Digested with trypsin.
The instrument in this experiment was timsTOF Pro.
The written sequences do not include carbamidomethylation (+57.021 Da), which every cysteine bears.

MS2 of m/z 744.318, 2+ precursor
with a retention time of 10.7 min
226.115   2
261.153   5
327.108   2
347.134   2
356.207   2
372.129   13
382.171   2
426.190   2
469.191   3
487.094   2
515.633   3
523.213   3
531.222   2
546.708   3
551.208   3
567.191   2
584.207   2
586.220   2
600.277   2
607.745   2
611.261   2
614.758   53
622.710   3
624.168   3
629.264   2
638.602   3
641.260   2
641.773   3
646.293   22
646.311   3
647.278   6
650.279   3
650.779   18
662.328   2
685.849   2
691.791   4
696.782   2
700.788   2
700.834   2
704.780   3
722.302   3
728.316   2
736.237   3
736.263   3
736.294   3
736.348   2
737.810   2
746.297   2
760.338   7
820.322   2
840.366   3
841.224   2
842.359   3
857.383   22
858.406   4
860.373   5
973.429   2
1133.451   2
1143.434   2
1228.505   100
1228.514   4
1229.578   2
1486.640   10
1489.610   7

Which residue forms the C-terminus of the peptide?
Lysine, symbol K.

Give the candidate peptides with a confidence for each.
STAPCNPNPCQNK (high, 99%)

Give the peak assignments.
261.153 = y2; 372.129 = internal PCN; 614.758 = y10²⁺; 629.264 = y5-NH3; 641.773 = y11-NH3²⁺; 646.293 = y5; 650.279 = y11²⁺; 691.791 = y12-H2O²⁺; 728.316 = b7; 760.338 = y6; 840.366 = y7-NH3; 842.359 = b8; 857.383 = y7; 1228.514 = y10

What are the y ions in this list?
y2, y5, y6, y7, y10 and y11.